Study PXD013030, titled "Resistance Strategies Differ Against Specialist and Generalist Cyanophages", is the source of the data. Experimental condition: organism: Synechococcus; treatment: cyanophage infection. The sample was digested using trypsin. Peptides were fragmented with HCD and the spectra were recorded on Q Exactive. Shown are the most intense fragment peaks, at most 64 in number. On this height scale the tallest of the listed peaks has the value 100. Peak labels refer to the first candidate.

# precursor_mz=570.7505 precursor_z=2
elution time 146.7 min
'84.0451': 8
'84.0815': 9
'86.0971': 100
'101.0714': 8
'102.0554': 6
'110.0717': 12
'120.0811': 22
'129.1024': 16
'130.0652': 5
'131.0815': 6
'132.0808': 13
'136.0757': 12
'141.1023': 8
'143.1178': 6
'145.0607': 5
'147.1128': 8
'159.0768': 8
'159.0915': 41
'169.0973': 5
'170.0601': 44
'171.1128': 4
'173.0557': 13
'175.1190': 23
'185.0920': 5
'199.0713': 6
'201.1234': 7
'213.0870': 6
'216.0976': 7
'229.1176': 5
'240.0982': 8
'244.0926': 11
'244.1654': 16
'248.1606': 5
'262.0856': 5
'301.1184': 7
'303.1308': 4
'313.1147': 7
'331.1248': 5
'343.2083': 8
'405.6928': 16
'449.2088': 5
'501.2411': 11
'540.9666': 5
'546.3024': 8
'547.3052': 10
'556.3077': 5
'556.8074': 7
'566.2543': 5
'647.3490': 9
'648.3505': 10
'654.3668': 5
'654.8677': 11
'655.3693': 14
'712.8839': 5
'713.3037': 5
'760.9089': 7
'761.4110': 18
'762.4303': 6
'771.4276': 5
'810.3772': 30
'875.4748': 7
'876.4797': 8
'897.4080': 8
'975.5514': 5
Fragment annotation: 84.05 -> imm(E-H2O) | 102.06 -> imm(E) | 120.08 -> imm(F) | 145.06 -> a_2 | 173.06 -> b_2 | 175.12 -> y_1 | 216.10 -> a_3 | 244.09 -> b_3 | 303.13 -> a_4 | 313.11 -> b_4-H2O | 331.12 -> b_4 | 405.69 -> y_6(2+) | 449.21 -> y_7(2+) | 566.25 -> y_4 | 810.38 -> y_6 | 897.41 -> y_7
Call: N[Deamidated]GASPFEFDR (prob. 98%)
Molecular formula: C50H69N13O18; Calculated monoisotopic mass: 1139.4884 Da; Mass error: -1.7 ppm; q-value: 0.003; Precursor neutral mass: 1139.486 Da; Residues whose order the peaks leave open: N1-G2, P5-F6, E7-D9